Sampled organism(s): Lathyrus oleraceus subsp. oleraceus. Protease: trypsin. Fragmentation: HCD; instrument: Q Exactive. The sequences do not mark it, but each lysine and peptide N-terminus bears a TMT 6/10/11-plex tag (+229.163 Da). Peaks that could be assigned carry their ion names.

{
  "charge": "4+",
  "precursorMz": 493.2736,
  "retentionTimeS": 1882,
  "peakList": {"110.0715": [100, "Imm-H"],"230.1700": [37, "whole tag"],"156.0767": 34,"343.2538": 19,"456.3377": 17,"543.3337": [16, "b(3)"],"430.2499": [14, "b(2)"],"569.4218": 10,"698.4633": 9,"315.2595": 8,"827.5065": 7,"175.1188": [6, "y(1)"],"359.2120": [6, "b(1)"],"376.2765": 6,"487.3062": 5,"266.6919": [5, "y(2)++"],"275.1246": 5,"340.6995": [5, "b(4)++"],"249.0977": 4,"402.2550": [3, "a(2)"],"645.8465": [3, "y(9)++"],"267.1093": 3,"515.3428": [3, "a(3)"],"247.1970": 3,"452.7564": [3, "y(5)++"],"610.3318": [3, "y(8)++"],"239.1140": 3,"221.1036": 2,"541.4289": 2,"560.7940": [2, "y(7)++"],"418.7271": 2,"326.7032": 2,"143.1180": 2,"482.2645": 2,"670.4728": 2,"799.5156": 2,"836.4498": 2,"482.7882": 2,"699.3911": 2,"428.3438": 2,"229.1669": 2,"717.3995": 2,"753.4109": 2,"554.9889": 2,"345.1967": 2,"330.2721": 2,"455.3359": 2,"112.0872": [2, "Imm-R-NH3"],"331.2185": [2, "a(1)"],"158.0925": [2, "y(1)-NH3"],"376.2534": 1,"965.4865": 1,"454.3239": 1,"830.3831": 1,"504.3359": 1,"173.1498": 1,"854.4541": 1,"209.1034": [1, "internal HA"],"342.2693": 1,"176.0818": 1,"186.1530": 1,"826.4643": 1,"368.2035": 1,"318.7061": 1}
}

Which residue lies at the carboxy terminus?
The residue is arginine (R).

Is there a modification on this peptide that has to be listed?
No, none to report.

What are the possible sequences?
EALHAVTDEENKR
Assignment confidence: high, 99%

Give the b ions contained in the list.
b1, b2, b3 and b4.

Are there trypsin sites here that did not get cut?
Uncut after K12; total 1.

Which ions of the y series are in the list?
y1, y2, y5, y7, y8 and y9.